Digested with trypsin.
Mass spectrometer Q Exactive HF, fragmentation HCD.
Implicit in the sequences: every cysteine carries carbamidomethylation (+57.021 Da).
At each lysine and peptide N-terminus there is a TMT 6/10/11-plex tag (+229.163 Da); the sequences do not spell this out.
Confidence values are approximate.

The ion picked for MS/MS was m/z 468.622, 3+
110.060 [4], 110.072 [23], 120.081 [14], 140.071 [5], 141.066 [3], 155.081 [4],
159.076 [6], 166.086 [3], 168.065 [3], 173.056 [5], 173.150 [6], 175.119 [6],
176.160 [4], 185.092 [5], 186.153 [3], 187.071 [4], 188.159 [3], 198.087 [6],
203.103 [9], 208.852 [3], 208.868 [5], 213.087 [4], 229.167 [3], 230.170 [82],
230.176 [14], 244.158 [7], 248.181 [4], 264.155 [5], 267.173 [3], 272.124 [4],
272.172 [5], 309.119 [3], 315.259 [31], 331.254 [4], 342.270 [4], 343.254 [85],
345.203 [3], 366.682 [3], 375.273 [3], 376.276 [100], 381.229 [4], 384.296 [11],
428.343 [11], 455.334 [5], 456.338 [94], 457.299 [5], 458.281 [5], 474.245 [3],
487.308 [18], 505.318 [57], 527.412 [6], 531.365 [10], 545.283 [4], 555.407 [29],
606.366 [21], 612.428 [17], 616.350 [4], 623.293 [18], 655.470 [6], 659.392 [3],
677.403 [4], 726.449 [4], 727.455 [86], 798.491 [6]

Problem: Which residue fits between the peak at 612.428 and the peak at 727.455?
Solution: Observed difference: 115.027. Matching residue: aspartate (D). Residue mass: 115.027.

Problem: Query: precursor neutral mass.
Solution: The m/z less the proton mass (1.00728), all multiplied by 3, is 1402.844 Da.

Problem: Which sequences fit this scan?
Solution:
1. IIVGDATEK (prob. 0.99)

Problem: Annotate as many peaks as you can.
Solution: 376.276 = y1, 505.318 = y2, 606.366 = y3, 677.403 = y4, 343.254 = b1, 456.338 = b2, 555.407 = b3, 612.428 = b4, 727.455 = b5, 798.491 = b6, 487.308 = y2-18, 244.158 = y2-18^2, 659.392 = y4-18, 315.259 = a1, 428.343 = a2, 527.412 = a3, 159.076 = internal-DA-28, 173.056 = internal-GD, 187.071 = internal-DA, 272.124 = internal-VGD, 230.170 = intact tag

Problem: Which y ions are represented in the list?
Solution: y1, y2, y3 and y4.